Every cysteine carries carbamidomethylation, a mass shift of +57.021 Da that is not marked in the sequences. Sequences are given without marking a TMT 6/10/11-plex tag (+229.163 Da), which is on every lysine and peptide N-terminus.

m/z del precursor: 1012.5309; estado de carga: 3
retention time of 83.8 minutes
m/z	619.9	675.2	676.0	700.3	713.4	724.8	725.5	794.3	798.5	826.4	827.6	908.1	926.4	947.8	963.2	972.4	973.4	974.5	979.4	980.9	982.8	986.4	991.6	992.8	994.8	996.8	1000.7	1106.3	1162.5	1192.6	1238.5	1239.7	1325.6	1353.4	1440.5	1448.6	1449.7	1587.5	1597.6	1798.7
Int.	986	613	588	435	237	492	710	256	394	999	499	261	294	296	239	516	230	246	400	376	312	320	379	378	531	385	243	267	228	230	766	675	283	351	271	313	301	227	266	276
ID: LEQILPNAQLVFSDPSQCDSSTK (0.90)
Modified residues: only the fixed ones; Calculated monoisotopic mass: 3034.5687 Da; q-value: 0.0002; Organism: Sus scrofa; Observed mass: 3034.571 Da
Peak identities: 926.4 = y6, 1238.5 = y9, 619.9 = y9^2, 1353.4 = y10, 1440.5 = y11, 1587.5 = y12, 794.3 = y12^2, 1162.5 = y19^2, 713.4 = b4, 826.4 = b5, 724.8 = b11^2, 798.5 = b12^2, 947.8 = b15^2, 991.6 = b16^2, 982.8 = b16-H2O^2

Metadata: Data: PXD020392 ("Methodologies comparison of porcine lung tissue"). Biological source: Sus scrofa domesticus. Experimental condition: material: lung tissue; tmt mix: control and hydrogen sulfide inhalation lung samples; fraction: fraction 4. The protease here was trypsin. Measured on Orbitrap Fusion Lumos (CID). The fragment scans are low resolution (about ±0.5 m/z).